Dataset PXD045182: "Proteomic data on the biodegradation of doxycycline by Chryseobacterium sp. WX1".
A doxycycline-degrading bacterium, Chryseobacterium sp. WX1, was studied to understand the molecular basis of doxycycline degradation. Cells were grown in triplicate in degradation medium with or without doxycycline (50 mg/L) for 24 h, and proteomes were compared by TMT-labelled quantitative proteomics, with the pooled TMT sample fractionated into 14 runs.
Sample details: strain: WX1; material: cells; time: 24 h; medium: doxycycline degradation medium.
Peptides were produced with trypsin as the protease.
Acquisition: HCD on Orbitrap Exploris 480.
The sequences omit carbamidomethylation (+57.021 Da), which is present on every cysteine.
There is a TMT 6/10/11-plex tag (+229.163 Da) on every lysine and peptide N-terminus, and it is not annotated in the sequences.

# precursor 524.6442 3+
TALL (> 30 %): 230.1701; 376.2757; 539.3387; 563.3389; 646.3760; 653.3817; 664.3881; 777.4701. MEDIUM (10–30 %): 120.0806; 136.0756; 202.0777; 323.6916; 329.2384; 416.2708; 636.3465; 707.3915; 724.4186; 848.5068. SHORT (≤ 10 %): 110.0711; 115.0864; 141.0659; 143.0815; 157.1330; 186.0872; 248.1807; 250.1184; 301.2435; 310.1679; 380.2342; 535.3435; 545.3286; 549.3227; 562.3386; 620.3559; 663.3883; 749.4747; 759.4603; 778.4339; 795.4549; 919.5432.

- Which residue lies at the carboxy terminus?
  Lysine, symbol K.

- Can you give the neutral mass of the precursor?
  With 1.00728 as the proton mass, (m/z − 1.00728) × 3 = 1570.911 Da.

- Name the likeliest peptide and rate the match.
  VSFTLAANYK
Probability correct: 99%

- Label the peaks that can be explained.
  115.0864 [internal AA-CO], 120.0806 [imm. F], 136.0756 [imm. Y], 143.0815 [internal AA], 186.0872 [internal AN], 230.1701 [intact tag], 301.2435 [a1], 329.2384 [b1], 376.2757 [y1], 416.2708 [b2], 535.3435 [a3], 539.3387 [y2], 545.3286 [b3-H2O], 563.3389 [b3], 646.3760 [b4-H2O], 653.3817 [y3], 664.3881 [b4], 707.3915 [y4-NH3], 724.4186 [y4], 749.4747 [a5], 759.4603 [b5-H2O], 777.4701 [b5], 778.4339 [y5-NH3], 795.4549 [y5], 848.5068 [b6], 919.5432 [b7]

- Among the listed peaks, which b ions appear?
  b1, b2, b3, b4, b5, b6 and b7.